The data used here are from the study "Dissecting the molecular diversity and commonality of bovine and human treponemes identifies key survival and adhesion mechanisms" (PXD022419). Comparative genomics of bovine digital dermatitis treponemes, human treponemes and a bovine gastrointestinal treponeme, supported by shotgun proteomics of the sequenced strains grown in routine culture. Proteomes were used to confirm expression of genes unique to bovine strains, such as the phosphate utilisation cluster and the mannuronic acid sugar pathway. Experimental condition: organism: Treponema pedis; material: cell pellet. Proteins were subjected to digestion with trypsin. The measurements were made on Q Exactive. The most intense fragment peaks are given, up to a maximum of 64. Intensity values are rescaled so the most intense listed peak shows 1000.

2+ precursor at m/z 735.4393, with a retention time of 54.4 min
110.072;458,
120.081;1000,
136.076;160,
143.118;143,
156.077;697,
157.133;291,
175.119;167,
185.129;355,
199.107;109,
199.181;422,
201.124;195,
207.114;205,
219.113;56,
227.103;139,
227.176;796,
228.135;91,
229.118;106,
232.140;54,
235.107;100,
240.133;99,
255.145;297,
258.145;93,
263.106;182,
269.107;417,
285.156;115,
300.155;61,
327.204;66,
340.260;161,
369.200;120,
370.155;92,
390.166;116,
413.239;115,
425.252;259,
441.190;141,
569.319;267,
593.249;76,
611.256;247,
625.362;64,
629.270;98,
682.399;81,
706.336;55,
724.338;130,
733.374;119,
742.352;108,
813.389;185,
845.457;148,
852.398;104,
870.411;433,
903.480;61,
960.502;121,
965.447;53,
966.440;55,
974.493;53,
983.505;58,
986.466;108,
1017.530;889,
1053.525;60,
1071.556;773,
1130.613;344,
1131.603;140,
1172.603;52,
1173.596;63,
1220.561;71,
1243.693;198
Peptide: IIIIGGGITGSELAR (prob. 0.99)
Modified residues: none; Molecular formula: C65H116N18O20; Precursor mass error: +1.8 ppm; Explained intensity: 27%; Bond coverage: 7 of 14; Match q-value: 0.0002; Source protein: Trk system potassium uptake protein TrkA (trkA, S6A7X0); Order taken from the database: G7-I8, T9-A14
Labelled peaks: 175.119 = y1, 199.181 = a2, 227.176 = b2, 228.135 = internal IGG, 285.156 = internal IGGG, 340.260 = b3, 733.374 = y7, 903.480 = y9, 960.502 = y10, 1017.530 = y11, 1130.613 = y12, 1243.693 = y13
Likely interfering peptide: LAIDIQNNFTPEYITVHGR, 3+, precursor 734.39. Ions: 185.129 = b2, 232.140 = y2, 369.200 = y3, 413.239 = b4, 682.399 = y6, 845.457 = y7, 1071.556 = y9, 1172.603 = y10